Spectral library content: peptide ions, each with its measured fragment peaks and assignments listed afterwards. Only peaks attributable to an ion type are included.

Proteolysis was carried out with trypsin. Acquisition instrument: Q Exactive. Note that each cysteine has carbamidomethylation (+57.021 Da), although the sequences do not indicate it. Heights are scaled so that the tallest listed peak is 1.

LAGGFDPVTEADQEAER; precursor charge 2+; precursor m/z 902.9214
175.119 = 0.03 <y1>
185.129 = 0.05 <b2>
197.128 = 0.03 <int(PV)>
242.149 = 0.03 <b3>
262.119 = 0.05 <int(GGF)>
299.175 = 0.04 <b4>
320.124 = 0.03 <int(GFD)>
333.157 = 0.04 <int(AGGF)>
375.201 = 0.03 <y3>
377.147 = 0.21 <int(GGFD)>
418.246 = 0.06 <a5>
446.247 = 0.04 <b5>
561.269 = 0.17 <b6>
622.792 = 0.20 <y11++>
632.302 = 0.11 <y5>
747.322 = 0.08 <y6>
818.366 = 0.17 <y7>
947.410 = 0.18 <y8>
1048.454 = 0.37 <y9>
1147.520 = 0.11 <y10>
1244.578 = 1.00 <y11>
1359.601 = 0.26 <y12>
1506.690 = 0.04 <y13>
ID confidence: confident

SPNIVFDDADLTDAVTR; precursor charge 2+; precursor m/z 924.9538
157.097 = 0.10 <a2>
175.119 = 0.06 <y1>
185.093 = 0.16 <b2>
187.072 = 0.04 <int(DA)>
200.140 = 0.09 <int(NI-CO)>
212.104 = 0.13 <int(PN)>
228.135 = 0.18 <int(NI)>
271.141 = 0.02 <a3>
276.167 = 0.04 <y2>
281.126 = 0.04 <b3-H2O>
286.141 = 0.11 <int(DAV)>
299.136 = 0.29 <b3>
325.188 = 0.11 <int(PNI)>
327.204 = 0.02 <int(NIV)>
384.225 = 0.39 <a4>
394.210 = 0.02 <b4-H2O>
395.194 = 0.04 <b4-NH3>
412.220 = 0.49 <b4>
424.258 = 0.04 <int(PNIV)>
446.274 = 0.16 <y4>
483.294 = 0.10 <a5>
493.279 = 0.06 <b5-H2O>
494.265 = 0.04 <b5-NH3>
511.290 = 0.25 <b5>
561.306 = 0.02 <y5>
658.361 = 0.02 <b6>
662.353 = 0.08 <y6>
775.435 = 0.16 <y7>
881.444 = 0.02 <y16++>
890.454 = 0.08 <y8>
961.500 = 0.16 <y9>
1076.526 = 0.21 <y10>
1191.552 = 0.35 <y11>
1338.622 = 1.00 <y12>
1419.687 = 0.02 <y13-H2O>
1437.692 = 0.71 <y13>
1550.775 = 0.09 <y14>
1664.813 = 0.06 <y15>
ID confidence: confident

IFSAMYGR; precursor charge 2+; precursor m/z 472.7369
86.097 = 1.00 <imm(L/I)>
104.054 = 0.06 <imm(M)>
112.088 = 0.02 <imm(R-NH3)>
120.082 = 0.25 <imm(F)>
158.094 = 0.02 <y1-NH3>
175.120 = 0.08 <y1>
233.166 = 0.21 <a2>
261.161 = 0.05 <b2>
395.206 = 0.03 <y3>
526.249 = 0.03 <y4>
597.283 = 0.05 <y5>
684.318 = 0.33 <y6>
ID confidence: confident

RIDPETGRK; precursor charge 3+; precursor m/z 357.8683
84.045 = 0.09 <imm(E-H2O)>
84.082 = 0.15 <imm(K-NH3)>
86.097 = 0.50 <imm(L/I)>
88.040 = 0.06 <imm(D)>
102.056 = 0.30 <imm(E)>
112.088 = 0.06 <imm(R-NH3)>
129.103 = 0.14 <y1-H2O>
130.087 = 0.06 <y1-NH3>
147.114 = 0.12 <y1>
199.108 = 0.08 <int(PE-CO)>
222.141 = 0.04 <y4-H2O++>
227.104 = 0.06 <int(PE)>
231.146 = 0.12 <y4++>
242.199 = 0.03 <a2>
270.193 = 0.08 <b2>
315.178 = 0.03 <int(TGR)>
335.189 = 0.12 <y6-H2O++>
344.194 = 0.31 <y6++>
351.868 = 0.03 <precursor-H2O+++>
360.237 = 0.15 <y3>
367.210 = 0.04 <b3-H2O>
368.195 = 0.04 <b3-NH3>
385.221 = 1.00 <b3>
443.276 = 0.03 <y4-H2O>
461.286 = 0.50 <y4>
482.275 = 0.24 <b4>
572.319 = 0.11 <y5-H2O>
583.324 = 0.03 <a5>
590.328 = 0.15 <y5>
611.318 = 0.09 <b5>
670.356 = 0.07 <y6-NH3>
ID confidence: confident

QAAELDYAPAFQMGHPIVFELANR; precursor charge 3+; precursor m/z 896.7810
200.104 = 0.25 <b2>
201.087 = 0.27 <int(AE)>
253.131 = 0.04 <b3-H2O>
254.114 = 0.11 <b3-NH3>
271.141 = 0.18 <b3>
314.172 = 0.04 <int(AEL)>
360.200 = 0.04 <y3>
382.174 = 0.15 <b4-H2O>
383.156 = 0.23 <b4-NH3>
400.184 = 0.13 <b4>
429.200 = 0.04 <int(AELD)>
444.226 = 0.11 <int(PAFQ)>
473.286 = 0.10 <y4>
495.259 = 0.05 <b5-H2O>
496.242 = 0.08 <b5-NH3>
575.265 = 0.04 <int(PAFQM)>
598.331 = 0.04 <y10++>
610.290 = 0.05 <b6-H2O>
611.272 = 0.17 <b6-NH3>
749.395 = 0.14 <y6>
773.357 = 0.05 <b7-H2O>
829.932 = 0.17 <y14++>
844.376 = 0.06 <b8-H2O>
848.477 = 0.20 <y7>
890.781 = 0.26 <precursor-H2O+++>
913.976 = 1.00 <y16++>
949.490 = 0.33 <y17++>
1031.026 = 0.28 <y18++>
1058.603 = 0.88 <y9>
1088.547 = 0.30 <y19++>
1145.079 = 0.20 <y20++>
1195.656 = 0.10 <y10>
1196.656 = 0.10 <y10 iso1>
1245.122 = 0.11 <y22++>
1252.677 = 0.29 <y11>
1383.726 = 0.16 <y12>
1511.785 = 0.12 <y13>
1658.831 = 0.04 <y14>
1826.935 = 0.17 <y16>
ID confidence: confident